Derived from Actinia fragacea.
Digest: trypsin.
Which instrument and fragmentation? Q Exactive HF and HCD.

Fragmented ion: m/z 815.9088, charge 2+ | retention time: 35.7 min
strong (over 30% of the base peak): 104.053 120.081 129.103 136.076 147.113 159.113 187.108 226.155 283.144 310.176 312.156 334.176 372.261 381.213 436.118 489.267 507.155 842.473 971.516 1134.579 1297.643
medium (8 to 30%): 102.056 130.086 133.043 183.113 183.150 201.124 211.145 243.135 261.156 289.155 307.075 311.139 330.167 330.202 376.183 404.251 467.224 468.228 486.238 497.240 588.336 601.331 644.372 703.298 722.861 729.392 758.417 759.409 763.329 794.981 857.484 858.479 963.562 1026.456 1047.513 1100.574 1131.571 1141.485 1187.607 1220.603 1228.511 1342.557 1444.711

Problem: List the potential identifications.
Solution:
1. SVFYYEIQNDPKK, probability 0.99

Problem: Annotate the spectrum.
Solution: 147.113 y1 +K, 372.261 y3 +PK, 601.331 y5 +ND, 729.392 y6 +Q, 842.473 y7 +I, 971.516 y8 +E, 1134.579 y9 +Y, 1297.643 y10 +Y, 1444.711 y11 +F, 722.861 y11 2+, 187.108 b2 +SV, 334.176 b3 +F, 497.240 b4 +Y, 129.103 y1-H2O, 130.086 y1-NH3, 159.113 a2, 102.056 imm. E, 120.081 imm. F, 136.076 imm. Y

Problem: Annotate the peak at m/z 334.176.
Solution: m/z 334.176 = b3; the first 3 residues (SVF), charge 1+.

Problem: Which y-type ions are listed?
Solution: y1, y3, y5, y6, y7, y8, y9, y10 and y11.